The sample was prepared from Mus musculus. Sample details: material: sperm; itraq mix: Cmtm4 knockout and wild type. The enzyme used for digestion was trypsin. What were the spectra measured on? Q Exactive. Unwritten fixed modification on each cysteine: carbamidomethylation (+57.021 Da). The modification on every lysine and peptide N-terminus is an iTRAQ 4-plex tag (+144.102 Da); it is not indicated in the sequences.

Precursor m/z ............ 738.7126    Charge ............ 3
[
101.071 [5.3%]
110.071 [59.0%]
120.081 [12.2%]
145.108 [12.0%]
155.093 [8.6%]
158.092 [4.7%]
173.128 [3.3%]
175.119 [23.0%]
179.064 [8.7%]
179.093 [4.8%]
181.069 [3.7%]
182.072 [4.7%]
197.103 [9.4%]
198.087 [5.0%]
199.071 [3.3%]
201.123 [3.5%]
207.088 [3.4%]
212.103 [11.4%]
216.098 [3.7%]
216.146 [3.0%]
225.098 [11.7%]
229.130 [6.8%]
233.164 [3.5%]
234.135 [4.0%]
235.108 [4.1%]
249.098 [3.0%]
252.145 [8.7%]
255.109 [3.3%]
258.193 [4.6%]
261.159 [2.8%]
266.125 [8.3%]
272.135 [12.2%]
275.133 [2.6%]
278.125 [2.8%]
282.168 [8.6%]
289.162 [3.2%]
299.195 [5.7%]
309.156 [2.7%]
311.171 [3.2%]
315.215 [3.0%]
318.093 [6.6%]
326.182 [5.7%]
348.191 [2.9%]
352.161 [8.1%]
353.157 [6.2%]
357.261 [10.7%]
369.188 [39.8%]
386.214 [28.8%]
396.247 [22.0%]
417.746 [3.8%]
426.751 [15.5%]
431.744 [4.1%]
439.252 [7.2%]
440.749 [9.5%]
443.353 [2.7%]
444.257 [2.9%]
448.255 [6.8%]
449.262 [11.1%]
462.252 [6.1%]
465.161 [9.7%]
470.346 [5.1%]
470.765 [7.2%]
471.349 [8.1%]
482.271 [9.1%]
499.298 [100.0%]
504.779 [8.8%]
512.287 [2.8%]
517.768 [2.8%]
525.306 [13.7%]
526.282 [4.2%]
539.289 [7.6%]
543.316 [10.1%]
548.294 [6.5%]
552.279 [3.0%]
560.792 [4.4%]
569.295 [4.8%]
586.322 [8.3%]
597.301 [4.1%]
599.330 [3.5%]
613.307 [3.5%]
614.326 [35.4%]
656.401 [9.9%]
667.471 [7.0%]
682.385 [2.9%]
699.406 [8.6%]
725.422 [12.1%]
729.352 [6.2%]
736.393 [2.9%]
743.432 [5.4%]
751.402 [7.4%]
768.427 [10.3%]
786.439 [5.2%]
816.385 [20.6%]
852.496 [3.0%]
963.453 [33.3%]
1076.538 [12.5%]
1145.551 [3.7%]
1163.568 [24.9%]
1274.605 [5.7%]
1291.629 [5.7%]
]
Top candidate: HR(+0.98)FLSHQSIFSDDLPNR (90%)
Mods: citrullination on R2; Formula: C95[13C]3H148N29[15N]O29; Bond coverage: 16 of 16; Protein match: Flavin-containing monooxygenase (Gm4846, B2RWH8); Location: 276-292; Taxon: Mus musculus; Residues whose order the peaks leave open: none
Interpreted peaks: 101.071 (Q immonium), 110.071 (H immonium), 120.081 (F immonium), 145.108 (intact tag), 158.092 (y1-NH3), 173.128 (LS-CO internal), 175.119 (y1), 197.103 (SH-CO internal), 198.087 (QS-H2O internal), 201.123 (LS internal), 207.088 (SH-H2O internal), 212.103 (PN internal), 216.098 (QS internal), 225.098 (SH internal), 233.164 (FL-CO internal), 235.108 (FS internal), 261.159 (FL internal), 266.125 (HQ internal), 272.135 (y2-NH3), 282.168 (b1), 289.162 (y2), 318.093 (SDD internal), 348.191 (FLS internal), 353.157 (SHQ internal), 369.188 (y3-NH3), 386.214 (y3), 439.252 (b2), 462.252 (b6++), 465.161 (FSDD internal), 482.271 (y4-NH3), 499.298 (y4), 517.768 (b7-NH3++), 526.282 (b7++), 560.792 (b8-H2O++), 569.295 (b3-NH3), 586.322 (b3), 597.301 (y5-NH3), 614.326 (y5), 682.385 (b4-NH3), 699.406 (b4), 729.352 (y6), 768.427 (b5-H2O), 786.439 (b5), 816.385 (y7), 963.453 (y8), 1076.538 (y9), 1145.551 (y10-H2O), 1163.568 (y10), 1274.605 (y11-NH3), 1291.629 (y11)